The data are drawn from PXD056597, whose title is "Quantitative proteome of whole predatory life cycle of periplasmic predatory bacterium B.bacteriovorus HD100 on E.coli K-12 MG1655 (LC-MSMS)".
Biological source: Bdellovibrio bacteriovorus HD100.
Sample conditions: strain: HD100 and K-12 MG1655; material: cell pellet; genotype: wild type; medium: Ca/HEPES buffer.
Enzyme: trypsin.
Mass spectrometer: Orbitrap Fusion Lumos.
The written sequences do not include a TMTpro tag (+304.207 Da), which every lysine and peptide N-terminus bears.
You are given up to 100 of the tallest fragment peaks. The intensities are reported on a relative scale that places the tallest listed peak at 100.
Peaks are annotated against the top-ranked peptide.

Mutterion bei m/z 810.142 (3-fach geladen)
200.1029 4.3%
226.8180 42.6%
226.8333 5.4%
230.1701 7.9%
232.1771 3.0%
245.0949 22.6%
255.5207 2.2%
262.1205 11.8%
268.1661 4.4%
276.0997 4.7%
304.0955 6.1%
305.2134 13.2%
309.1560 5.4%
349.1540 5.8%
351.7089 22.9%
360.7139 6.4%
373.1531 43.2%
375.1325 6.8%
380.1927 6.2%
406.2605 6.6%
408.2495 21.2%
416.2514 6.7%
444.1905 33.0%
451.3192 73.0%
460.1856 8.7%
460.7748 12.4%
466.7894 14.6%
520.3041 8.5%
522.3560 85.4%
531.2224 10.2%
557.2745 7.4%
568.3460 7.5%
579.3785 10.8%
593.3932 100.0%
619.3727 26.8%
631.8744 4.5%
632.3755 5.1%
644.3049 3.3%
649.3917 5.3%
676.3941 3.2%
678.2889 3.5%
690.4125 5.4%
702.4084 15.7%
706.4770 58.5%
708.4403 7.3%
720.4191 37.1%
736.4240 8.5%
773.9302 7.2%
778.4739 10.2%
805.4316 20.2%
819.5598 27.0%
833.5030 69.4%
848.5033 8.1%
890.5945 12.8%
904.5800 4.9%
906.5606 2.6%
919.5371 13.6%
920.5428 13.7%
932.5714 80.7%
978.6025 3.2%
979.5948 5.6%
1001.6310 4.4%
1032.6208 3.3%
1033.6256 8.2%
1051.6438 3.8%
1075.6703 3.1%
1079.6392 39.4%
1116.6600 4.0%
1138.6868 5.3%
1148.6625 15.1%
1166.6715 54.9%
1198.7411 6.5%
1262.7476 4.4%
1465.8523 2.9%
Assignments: internal QA (200.10), internal PM[Oxidation] (245.09), internal M[Oxidation]Q (276.10), whole tag (305.21), internal PM[Oxidation]Q (373.15), b1 (406.26), internal PM[Oxidation]QA (444.19), y1 (451.32), internal SPM[Oxidation]Q (460.19), b2 (520.30), y2 (522.36), internal PM[Oxidation]QAL (557.27), y3 (593.39), b3 (619.37), y9^2+ (631.87), y9^2+ isotope (632.38), b4-H2O (702.41), y4 (706.48), b4 (720.42), y5 (819.56), b5 (833.50), y6 (890.59), a6 (904.58), b6 (932.57), y7-NH3 (1001.63), a7 (1051.64), b7 (1079.64), b8-H2O (1148.66), b8 (1166.67), y9-CH4SO (1198.74), y9 (1262.75)
Possible peptides: {"TNVTLVFSPM[Oxidation]QALLAAK": "99%"}
Molecular formula: C98[13C]14H188N22[15N]4O30S
Calculated monoisotopic mass: 2427.4056 Da
Protein match: Probable transaldolase (tal, Q6MRM6)
Position in protein: 104-120
Neutral mass: 2427.404 Da
Further peaks fit a co-eluting peptide: ETLSLALTQWSLAQQK, 3+, precursor 809.14. Ions: y2 (579.38), y4 (778.47), b5 (848.50), b6 (919.54), b7 (1032.62)